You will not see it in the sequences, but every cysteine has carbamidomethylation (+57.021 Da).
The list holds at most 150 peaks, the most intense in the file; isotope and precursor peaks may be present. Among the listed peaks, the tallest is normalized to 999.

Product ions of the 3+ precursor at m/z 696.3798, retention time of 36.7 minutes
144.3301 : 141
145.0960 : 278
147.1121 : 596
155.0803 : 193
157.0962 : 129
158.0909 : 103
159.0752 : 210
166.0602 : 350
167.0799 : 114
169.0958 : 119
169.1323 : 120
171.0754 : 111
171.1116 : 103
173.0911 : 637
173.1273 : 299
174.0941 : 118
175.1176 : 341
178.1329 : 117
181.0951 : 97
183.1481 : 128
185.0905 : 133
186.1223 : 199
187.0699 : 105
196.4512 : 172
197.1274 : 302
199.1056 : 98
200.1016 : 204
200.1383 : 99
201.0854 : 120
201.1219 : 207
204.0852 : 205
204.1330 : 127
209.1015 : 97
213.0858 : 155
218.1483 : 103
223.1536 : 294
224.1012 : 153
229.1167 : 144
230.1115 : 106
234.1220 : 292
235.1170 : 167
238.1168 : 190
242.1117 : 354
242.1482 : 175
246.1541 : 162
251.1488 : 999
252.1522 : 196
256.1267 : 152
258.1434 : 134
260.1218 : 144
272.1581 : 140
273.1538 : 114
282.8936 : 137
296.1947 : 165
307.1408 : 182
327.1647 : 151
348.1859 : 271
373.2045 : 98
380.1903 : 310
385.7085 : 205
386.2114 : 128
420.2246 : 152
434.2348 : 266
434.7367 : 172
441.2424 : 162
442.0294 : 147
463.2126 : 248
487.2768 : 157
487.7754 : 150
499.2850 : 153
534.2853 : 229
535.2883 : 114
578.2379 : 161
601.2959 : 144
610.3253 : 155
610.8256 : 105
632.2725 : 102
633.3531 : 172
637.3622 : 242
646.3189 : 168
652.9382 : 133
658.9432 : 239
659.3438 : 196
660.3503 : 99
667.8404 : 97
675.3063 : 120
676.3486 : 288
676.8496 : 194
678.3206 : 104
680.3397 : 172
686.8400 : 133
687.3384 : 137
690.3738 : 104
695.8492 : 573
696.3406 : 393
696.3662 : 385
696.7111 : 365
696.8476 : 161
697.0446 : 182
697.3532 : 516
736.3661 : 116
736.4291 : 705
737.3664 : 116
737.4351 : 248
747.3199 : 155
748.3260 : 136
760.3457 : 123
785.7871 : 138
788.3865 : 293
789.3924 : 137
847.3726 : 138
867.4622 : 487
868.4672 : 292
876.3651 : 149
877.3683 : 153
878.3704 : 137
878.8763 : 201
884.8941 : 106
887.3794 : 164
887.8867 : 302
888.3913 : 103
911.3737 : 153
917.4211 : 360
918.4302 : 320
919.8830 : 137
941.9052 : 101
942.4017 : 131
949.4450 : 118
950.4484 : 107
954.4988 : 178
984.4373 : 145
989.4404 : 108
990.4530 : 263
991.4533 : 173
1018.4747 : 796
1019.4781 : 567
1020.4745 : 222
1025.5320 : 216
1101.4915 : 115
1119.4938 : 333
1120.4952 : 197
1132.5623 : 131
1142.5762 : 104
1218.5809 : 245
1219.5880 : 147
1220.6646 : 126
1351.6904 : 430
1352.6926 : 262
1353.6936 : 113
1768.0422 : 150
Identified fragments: y1+ +K at 147.1121, y2+ +A at 218.1483, y3++ +A at 145.0960, y6+ +STG at 534.2853, y7+ +V at 633.3531, y8++ +H at 385.7085, y9+ +P at 867.4622, y9++ at 434.2348, y10+ +S at 954.4988, y11+ +A at 1025.5320, y15+ at 1351.6904, y15++ at 676.3486, b2+ +KG at 186.1223, b3+ +S at 273.1538, b5+ +PA at 441.2424, b7+ +PV at 637.3622, b8+ +V at 736.4291, b14+ at 1220.6646, y2-H2O+ at 200.1383, y2-NH3+ at 201.1219, y3-NH3+ at 272.1581, y15-NH3++ at 667.8404, b2-NH3+ at 169.0958, b3-NH3+ at 256.1267, b11-H2O++ at 487.2768, p-H2O+++ at 690.3738, int GAA at 200.1016, int GSP-H2O at 224.1012, int SAA at 230.1115, int GSP at 242.1117, int PVV at 296.1947, int PSAA at 327.1647, y8++ iso1 at 386.2114, y9++ iso1 at 434.7367, b11-H2O++ iso1 at 487.7754, y6+ iso1 at 535.2883, y15++ iso1 at 676.8496, b8+ iso1 at 737.4351, y9+ iso1 at 868.4672, y15+ iso1 at 1352.6926, y15+ iso2 at 1353.6936
Rank 1: KGSPAPVVPSAAASPHVSTGAAK
Match confidence: high
Other contenders: none found
Molecular formula: C91H151N27O29
Error: +0.2 ppm
Bond coverage: 14 of 22
From protein: MAP7 domain containing 1 (MAP7D1, A0A671XEU6)
Neutral mass: 2086.118 Da
Stretches of unproven order: K1-G2, P4-A5, P6-V7, P9-A12, S18-G20

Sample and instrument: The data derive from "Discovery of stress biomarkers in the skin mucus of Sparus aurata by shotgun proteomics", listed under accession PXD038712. Origin (species): Sparus aurata. Sample details: material: skin mucus; treatment: hypoxia. The proteins were cleaved with trypsin. Data were collected on Q Exactive.